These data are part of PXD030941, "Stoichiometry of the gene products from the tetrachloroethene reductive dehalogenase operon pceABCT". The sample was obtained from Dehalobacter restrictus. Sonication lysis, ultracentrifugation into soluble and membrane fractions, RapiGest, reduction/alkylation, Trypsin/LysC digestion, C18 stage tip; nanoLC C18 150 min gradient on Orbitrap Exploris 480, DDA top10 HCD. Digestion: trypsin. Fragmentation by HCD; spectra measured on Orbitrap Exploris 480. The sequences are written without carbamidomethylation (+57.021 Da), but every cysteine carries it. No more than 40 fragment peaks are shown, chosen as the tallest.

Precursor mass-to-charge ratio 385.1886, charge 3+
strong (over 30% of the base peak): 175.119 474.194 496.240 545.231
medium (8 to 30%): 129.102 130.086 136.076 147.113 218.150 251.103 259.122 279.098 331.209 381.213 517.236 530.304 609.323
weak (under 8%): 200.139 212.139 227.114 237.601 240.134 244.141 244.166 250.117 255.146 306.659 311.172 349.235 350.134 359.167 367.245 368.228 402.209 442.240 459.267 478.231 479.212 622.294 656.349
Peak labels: 474.194 b4, 545.231 b5, 496.240 y4, 218.150 y2, 147.113 y1, 251.103 internal DY-CO, 129.102 y1-H2O, 381.213 y3, 279.098 internal DY, 136.076 immonium Y, 130.086 y1-NH3, 609.323 y5, 517.236 a5, 359.167 b3, 200.139 y2-H2O, 227.114 b2-NH3, 237.601 b4(2+), 350.134 internal DYA, 479.212 y4-NH3, 478.231 y4-H2O, 244.141 b2
Top candidate: SRDDAIDYAK
Probability: 0.99
Mods: none | Calculated monoisotopic mass: 1152.5411 Da | Cleavages seen: 8 of 9 | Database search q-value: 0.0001 | Organism: Dehalobacter restrictus